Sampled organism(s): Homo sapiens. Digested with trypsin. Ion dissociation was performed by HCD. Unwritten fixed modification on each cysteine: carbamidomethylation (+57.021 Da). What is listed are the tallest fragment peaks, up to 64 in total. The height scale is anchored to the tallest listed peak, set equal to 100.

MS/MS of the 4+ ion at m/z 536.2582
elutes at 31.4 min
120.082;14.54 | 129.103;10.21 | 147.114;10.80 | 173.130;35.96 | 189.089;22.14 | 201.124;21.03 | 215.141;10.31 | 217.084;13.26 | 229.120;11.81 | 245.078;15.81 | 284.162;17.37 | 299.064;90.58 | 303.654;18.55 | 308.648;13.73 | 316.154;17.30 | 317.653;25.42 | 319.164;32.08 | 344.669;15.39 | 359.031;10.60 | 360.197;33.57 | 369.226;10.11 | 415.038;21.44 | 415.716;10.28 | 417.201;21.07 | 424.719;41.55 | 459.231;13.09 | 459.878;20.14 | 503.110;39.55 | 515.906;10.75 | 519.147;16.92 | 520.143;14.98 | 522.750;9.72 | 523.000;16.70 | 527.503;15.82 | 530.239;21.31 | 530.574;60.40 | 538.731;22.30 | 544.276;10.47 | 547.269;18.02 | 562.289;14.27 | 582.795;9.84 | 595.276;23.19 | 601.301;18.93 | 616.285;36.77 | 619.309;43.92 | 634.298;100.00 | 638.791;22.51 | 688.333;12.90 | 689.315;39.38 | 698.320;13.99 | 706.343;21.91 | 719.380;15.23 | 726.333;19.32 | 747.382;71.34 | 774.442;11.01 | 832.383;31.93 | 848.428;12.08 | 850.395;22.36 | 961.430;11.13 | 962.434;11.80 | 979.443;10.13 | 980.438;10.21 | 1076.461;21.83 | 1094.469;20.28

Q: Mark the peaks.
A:
147.114 y1+
319.164 y3+
562.289 y6+
619.309 y7+
706.343 y8+
850.395 y10+
979.443 y11+
1094.469 y12+
698.320 y15++
547.269 b4+
634.298 b5+
317.653 b5++
747.382 b6+
848.428 b7+
424.719 b7++
129.103 y1-H2O+
544.276 y6-H2O+
601.301 y7-H2O+
688.333 y8-H2O+
689.315 y8-NH3+
344.669 y8-H2O++
832.383 y10-H2O+
961.430 y11-H2O+
1076.461 y12-H2O+
538.731 y12-H2O++
595.276 y13-H2O++
638.791 y14-H2O++
530.239 b4-NH3+
616.285 b5-H2O+
308.648 b5-H2O++
415.716 b7-H2O++
459.231 b8-H2O++
173.130 int SI-CO
189.089 int TS
201.124 int SI
215.141 int IT
217.084 int ES
229.120 int LD
245.078 int DE
316.154 int SLD
417.201 int TSLD
120.082 immonium F
962.434 y11-H2O+ isotope
980.438 y11+ isotope

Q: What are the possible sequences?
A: FRNESITSLDEGSSGGSVGN[Deamidated]K, confident

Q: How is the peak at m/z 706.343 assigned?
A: Peak m/z 706.343 -> y8+: the last 8 residues (SGGSVGNK), charge 1+.